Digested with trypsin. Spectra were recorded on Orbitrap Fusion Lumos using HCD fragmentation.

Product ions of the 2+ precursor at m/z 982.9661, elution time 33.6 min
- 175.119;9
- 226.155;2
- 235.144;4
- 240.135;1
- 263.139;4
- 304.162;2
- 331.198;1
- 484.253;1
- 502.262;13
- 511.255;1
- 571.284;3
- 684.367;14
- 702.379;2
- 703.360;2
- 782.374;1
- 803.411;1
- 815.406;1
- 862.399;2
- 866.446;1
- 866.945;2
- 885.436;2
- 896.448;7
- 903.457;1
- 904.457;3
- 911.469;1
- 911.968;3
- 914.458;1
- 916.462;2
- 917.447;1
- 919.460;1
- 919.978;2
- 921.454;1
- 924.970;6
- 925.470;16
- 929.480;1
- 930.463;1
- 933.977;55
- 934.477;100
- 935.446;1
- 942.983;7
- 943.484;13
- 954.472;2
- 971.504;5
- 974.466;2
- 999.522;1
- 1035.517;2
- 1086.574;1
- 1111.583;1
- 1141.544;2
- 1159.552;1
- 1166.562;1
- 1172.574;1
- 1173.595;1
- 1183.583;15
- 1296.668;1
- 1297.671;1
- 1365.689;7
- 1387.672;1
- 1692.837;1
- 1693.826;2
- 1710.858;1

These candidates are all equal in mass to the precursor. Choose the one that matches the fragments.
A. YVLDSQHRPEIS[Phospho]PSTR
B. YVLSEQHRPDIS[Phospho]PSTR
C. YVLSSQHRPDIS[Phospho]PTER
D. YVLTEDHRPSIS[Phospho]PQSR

YVLSSQHRPDIS[Phospho]PTER, option C.

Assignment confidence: 0.99
Identified fragments: y1 (175.12), y2 (304.16), y4 (502.26), b2 (263.14), b7 (815.41), b8 (971.50), b10 (1183.58), b11 (1296.67), y4-H2O (484.25), y5-H3PO4 (571.28), y6-H3PO4 (684.37), y8-H3PO4 (896.45), b8-NH3 (954.47), b10-NH3 (1166.56), b12-H3PO4 (1365.69), b15-H3PO4 (1692.84), a2 (235.14), prec-H3PO4(2+) (933.98), prec-H3PO4(2+) isotope (934.48), b11 isotope (1297.67), b15-H3PO4 isotope (1693.83)